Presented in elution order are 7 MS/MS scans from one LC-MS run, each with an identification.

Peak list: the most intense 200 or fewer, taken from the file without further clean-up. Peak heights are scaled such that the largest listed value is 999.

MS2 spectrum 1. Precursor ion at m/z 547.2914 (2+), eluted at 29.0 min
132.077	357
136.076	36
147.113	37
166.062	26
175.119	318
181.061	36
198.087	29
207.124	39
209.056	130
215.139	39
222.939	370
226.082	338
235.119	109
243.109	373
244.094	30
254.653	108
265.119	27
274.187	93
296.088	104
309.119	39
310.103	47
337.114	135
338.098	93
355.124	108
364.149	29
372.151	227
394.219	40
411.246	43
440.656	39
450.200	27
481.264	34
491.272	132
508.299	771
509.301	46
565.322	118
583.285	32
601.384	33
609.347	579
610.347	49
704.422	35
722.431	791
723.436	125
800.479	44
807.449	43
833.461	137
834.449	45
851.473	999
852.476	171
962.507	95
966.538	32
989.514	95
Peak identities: [(175.119, "y1"), (207.124, "int. PH-CO"), (215.139, "int. IT"), (226.082, "b2-NH3"), (235.119, "int. PH"), (243.109, "b2"), (254.653, "y4^2"), (274.187, "y2"), (355.124, "b3-NH3"), (372.151, "b3"), (394.219, "y3-NH3"), (411.246, "y3"), (481.264, "y8-H2O^2"), (491.272, "y4-NH3"), (508.299, "y4"), (509.301, "y4 iso1"), (609.347, "y5"), (610.347, "y5 iso1"), (704.422, "y6-H2O"), (722.431, "y6"), (723.436, "y6 iso1"), (833.461, "y7-H2O"), (834.449, "y7-NH3"), (851.473, "y7"), (852.476, "y7 iso1"), (962.507, "y8-NH3")]
Sequences that fit:
#1 NQEITPHVR (0.99)
Chemical formula: C46H76N16O15 | Calculated mass: 1092.5676 Da | Error: +0.6 ppm | Cleavages seen: 7 of 8 | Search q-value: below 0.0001

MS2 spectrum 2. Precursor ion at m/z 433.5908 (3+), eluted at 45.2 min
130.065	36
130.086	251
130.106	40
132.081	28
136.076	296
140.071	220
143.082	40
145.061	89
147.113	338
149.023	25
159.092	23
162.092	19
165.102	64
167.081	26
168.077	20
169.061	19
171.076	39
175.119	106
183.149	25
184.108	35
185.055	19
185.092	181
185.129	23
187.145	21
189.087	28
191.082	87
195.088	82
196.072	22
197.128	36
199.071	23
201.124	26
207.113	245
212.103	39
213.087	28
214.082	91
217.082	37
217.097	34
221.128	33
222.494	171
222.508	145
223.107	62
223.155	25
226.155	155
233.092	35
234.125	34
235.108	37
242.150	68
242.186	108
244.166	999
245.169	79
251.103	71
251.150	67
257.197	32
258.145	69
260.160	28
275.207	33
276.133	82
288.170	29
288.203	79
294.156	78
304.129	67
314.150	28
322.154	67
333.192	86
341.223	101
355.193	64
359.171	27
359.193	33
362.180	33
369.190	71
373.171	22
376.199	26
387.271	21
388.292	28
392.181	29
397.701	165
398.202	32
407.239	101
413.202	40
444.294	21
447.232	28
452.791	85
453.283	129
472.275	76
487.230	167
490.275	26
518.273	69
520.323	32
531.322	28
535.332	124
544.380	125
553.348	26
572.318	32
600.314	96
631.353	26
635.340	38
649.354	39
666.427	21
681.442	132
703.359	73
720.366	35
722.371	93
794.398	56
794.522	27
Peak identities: [(130.086, "y1-NH3"), (147.113, "y1"), (212.103, "b2-H2O"), (213.087, "b2-NH3"), (257.197, "y2-H2O"), (275.207, "y2"), (294.156, "int. HGV"), (341.223, "y6^2"), (359.171, "b3-H2O"), (369.190, "b6-H2O^2"), (388.292, "y3"), (397.701, "b7-H2O^2"), (398.202, "b7-H2O^2 iso1"), (407.239, "int. LHGV"), (447.232, "b8-H2O^2"), (453.283, "y8-NH3^2"), (487.230, "b4-H2O"), (535.332, "y9^2"), (544.380, "y5"), (600.314, "b5-H2O"), (681.442, "y6"), (794.398, "b7-H2O"), (794.522, "y7")]
Sequences that fit:
#1 QTFQLHGVLKK (0.99)
Chemical formula: C60H99N17O15 | Calculated mass: 1297.7507 Da | Error: -0.1 ppm | Cleavages seen: 7 of 10 | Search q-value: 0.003

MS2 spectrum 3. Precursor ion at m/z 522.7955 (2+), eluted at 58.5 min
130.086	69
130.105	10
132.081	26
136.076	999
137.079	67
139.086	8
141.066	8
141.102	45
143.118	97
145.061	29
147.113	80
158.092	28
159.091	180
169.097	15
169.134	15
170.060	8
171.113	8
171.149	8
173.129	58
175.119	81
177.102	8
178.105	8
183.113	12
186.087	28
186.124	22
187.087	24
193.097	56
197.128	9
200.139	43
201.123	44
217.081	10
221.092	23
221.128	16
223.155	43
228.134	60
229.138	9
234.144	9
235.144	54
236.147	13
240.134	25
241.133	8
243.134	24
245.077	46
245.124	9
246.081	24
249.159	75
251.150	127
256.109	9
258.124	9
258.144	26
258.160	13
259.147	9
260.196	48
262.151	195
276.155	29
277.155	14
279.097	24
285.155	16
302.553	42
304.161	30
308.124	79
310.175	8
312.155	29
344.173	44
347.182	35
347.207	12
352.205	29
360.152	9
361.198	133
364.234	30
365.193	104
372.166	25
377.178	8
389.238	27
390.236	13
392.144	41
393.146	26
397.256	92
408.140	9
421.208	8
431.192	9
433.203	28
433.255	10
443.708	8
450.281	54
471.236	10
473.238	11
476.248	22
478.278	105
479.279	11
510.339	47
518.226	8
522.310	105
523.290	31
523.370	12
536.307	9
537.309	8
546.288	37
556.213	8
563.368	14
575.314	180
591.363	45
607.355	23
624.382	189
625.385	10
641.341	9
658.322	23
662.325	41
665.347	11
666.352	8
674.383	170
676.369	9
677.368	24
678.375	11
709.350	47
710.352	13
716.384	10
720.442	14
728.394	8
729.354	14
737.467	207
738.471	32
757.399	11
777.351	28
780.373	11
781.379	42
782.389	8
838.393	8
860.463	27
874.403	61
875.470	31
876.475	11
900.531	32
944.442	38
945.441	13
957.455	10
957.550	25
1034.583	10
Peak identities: [(130.086, "y1-NH3"), (136.076, "Y immonium"), (137.079, "Y immonium iso1"), (145.061, "b2"), (147.113, "y1"), (260.196, "y2"), (308.124, "b3"), (364.234, "int. LHL"), (365.193, "int. NLH"), (397.256, "y3"), (421.208, "b4"), (478.278, "int. LNLH"), (479.279, "int. LNLH iso1"), (510.339, "y4"), (518.226, "b5-NH3"), (607.355, "y5-NH3"), (624.382, "y5"), (625.385, "y5 iso1"), (720.442, "y6-NH3"), (737.467, "y6"), (738.471, "y6 iso1"), (900.531, "y7"), (957.550, "y8")]
Sequences that fit:
#1 SGYLNLHLK (0.99)
Chemical formula: C48H77N13O13 | Calculated mass: 1043.5764 Da | Error: +0.1 ppm | Cleavages seen: 8 of 8 | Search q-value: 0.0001
Probably co-isolated: VYDEFLEK [z=2] - y2 276.155, y3 389.238, y4 536.307, y5 665.347, y6 780.373

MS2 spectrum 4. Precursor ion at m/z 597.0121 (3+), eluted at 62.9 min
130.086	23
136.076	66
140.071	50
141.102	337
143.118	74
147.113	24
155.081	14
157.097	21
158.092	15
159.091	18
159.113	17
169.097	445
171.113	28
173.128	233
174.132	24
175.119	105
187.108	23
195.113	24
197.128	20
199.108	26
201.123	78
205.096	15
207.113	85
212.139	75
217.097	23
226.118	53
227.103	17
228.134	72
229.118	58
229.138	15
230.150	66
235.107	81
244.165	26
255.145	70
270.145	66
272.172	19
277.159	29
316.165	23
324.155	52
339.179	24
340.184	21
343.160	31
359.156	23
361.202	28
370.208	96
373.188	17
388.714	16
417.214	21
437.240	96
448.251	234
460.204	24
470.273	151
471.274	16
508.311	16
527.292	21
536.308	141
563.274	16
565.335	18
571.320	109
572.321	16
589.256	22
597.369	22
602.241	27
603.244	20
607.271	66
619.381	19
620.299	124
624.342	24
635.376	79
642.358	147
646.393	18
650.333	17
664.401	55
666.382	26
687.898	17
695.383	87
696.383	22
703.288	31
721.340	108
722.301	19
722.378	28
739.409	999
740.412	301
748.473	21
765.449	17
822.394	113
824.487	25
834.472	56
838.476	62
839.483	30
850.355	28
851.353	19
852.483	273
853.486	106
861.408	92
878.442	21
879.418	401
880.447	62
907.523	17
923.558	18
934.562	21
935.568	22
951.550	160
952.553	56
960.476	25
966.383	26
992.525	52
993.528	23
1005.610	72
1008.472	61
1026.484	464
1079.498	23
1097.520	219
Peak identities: [(158.092, "y1-NH3"), (159.113, "a2"), (169.097, "b2-H2O"), (175.119, "y1"), (187.108, "b2"), (255.145, "y2-NH3"), (270.145, "b3-H2O"), (272.172, "y2"), (277.159, "y5-H2O^2"), (324.155, "int. PPE"), (361.202, "b7-H2O^2"), (437.240, "int. PPEL"), (470.273, "y4"), (471.274, "y4 iso1"), (536.308, "int. PPELV"), (565.335, "b11-H2O^2"), (571.320, "y5"), (572.321, "y5 iso1"), (624.342, "y6-H2O"), (635.376, "int. PPELVV"), (642.358, "y6"), (722.378, "b7-NH3"), (824.487, "a8"), (834.472, "b8-H2O"), (838.476, "y8"), (839.483, "y8 iso1"), (852.483, "b8"), (853.486, "b8 iso1"), (923.558, "a9"), (951.550, "b9"), (952.553, "b9 iso1")]
Sequences that fit:
#1 VSTKPPELVVPATPTPR (0.99)
Chemical formula: C81H137N21O24 | Calculated mass: 1788.0145 Da | Error: -0.0 ppm | Cleavages seen: 8 of 16 | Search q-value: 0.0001

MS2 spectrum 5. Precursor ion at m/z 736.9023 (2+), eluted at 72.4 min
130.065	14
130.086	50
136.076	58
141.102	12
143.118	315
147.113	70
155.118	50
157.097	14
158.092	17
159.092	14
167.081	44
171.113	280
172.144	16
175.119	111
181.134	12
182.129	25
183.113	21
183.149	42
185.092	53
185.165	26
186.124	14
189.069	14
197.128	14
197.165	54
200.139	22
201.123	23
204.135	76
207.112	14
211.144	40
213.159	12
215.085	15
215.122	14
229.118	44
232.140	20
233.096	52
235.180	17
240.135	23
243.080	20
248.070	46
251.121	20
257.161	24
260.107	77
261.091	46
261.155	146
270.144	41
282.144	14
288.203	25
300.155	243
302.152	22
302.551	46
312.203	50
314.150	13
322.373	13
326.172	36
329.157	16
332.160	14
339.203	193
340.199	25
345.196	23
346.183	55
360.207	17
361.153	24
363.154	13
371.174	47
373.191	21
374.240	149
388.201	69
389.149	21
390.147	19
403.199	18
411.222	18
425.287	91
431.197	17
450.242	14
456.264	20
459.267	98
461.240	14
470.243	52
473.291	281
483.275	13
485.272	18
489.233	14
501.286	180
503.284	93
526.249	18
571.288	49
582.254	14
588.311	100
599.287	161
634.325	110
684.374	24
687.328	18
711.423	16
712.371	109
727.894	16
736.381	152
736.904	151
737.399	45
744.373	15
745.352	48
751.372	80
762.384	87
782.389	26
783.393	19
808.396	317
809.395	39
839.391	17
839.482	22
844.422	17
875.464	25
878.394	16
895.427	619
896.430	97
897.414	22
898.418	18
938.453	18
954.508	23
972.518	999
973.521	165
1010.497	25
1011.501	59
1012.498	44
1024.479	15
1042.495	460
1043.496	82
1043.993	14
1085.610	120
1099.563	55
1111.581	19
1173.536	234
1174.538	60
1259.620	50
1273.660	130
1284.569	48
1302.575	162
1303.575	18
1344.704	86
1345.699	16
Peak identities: [(130.086, "y1-NH3"), (147.113, "y1"), (172.144, "a2"), (182.129, "b2-H2O"), (183.113, "b2-NH3"), (186.124, "y2-H2O"), (200.139, "b2"), (204.135, "y2"), (240.135, "b3-NH3"), (257.161, "b3"), (260.107, "int. AGM"), (261.155, "y3"), (302.152, "int. GMI"), (339.203, "int. PLQ"), (360.207, "a4"), (371.174, "b4-NH3"), (373.191, "int. LQM"), (374.240, "y4"), (388.201, "b4"), (389.149, "int. QME"), (470.243, "int. PLQM"), (473.291, "a5"), (483.275, "b5-H2O"), (485.272, "y5-H2O"), (501.286, "b5"), (503.284, "y5"), (599.287, "int. PLQME"), (634.325, "y6"), (711.423, "b7"), (712.371, "int. PLQMEL"), (727.894, "precursor-H2O^2"), (736.904, "precursor^2"), (737.399, "precursor^2 iso1"), (744.373, "y7-H2O"), (745.352, "y7-NH3"), (762.384, "y7"), (839.482, "b8"), (875.464, "y8"), (954.508, "y9-H2O"), (972.518, "y9"), (973.521, "y9 iso1"), (1085.610, "y10"), (1099.563, "b10"), (1273.660, "y12"), (1344.704, "y13"), (1345.699, "y13 iso1")]
Sequences that fit:
#1 KAGMIPLQMELGGK (0.99)
Chemical formula: C64H113N17O18S2 | Calculated mass: 1471.7891 Da | Error: +0.6 ppm | Cleavages seen: 13 of 13 | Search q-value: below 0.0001
Probably co-isolated: AVEMFSGYELNGR [z=2] - b2 171.113, y1 175.119, y2 232.140, b3 300.155, y3 346.183, b4 431.197, y4 459.267, y5 588.311, y6 751.372, y7 808.396, y8 895.427, y9 1042.495, y10 1173.536, y11 1302.575

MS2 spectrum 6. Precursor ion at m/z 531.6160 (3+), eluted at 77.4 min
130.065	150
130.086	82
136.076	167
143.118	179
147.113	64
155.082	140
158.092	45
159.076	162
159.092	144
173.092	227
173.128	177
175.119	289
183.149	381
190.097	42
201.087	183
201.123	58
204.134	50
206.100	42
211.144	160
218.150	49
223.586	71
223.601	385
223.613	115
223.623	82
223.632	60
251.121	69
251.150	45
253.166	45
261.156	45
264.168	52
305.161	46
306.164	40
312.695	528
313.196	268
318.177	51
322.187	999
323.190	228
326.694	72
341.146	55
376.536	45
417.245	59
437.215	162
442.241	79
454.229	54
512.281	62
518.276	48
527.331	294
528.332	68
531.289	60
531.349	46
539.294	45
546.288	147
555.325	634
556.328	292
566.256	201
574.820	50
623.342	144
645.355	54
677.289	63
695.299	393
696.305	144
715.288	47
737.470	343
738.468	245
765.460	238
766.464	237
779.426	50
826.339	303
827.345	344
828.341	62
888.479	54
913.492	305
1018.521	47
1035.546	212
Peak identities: [(130.086, "y1-NH3"), (147.113, "y1"), (173.092, "a2"), (201.087, "b2"), (204.134, "y2"), (318.177, "y3"), (417.245, "y4"), (518.276, "y9^2"), (546.288, "y5"), (574.820, "y10^2"), (623.342, "y11^2"), (645.355, "y6"), (888.479, "y8"), (1018.521, "y9-NH3"), (1035.546, "y9")]
Sequences that fit:
#1 AEFPIFDKVEVNGK (0.90)
Chemical formula: C74H113N17O22 | Calculated mass: 1591.8246 Da | Error: +1.0 ppm | Cleavages seen: 11 of 13 | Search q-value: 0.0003

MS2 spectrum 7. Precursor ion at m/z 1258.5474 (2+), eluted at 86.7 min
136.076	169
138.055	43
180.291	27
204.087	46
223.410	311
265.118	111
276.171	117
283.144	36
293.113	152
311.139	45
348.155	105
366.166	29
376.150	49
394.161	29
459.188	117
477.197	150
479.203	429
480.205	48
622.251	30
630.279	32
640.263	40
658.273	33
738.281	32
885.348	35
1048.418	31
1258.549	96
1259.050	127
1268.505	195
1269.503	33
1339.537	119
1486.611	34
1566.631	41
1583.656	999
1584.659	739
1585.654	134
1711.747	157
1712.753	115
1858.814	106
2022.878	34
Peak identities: [(136.076, "Y immonium"), (265.118, "a2"), (276.171, "int. FK"), (283.144, "int. YF-CO"), (293.113, "b2"), (311.139, "int. YF"), (366.166, "a3"), (376.150, "b3-H2O"), (394.161, "b3"), (477.197, "b4-H2O"), (479.203, "y4"), (480.205, "y4 iso1"), (630.279, "a5"), (640.263, "b5-H2O"), (658.273, "b5"), (738.281, "y7"), (885.348, "y8"), (1048.418, "y9"), (1258.549, "precursor^2"), (1259.050, "precursor^2 iso1"), (1268.505, "y11"), (1269.503, "y11 iso1"), (1339.537, "y12"), (1486.611, "y13"), (1566.631, "y14-NH3"), (1583.656, "y14"), (1584.659, "y14 iso1"), (1585.654, "y14 iso2"), (1711.747, "y15"), (1712.753, "y15 iso1"), (1858.814, "y16")]
Sequences that fit:
#1 YETTYFKPFAGYYFSGDGC[+57.0215]SR (0.99)
Chemical formula: C117H154N26O35S | Calculated mass: 2515.0791 Da | Error: +0.5 ppm | Cleavages seen: 12 of 20 | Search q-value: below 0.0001

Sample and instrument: The sample is from Cajanus cajan. Recorded for this sample: material: leaf. Digestion was done with trypsin. Measurements were performed with Q Exactive HF as the instrument.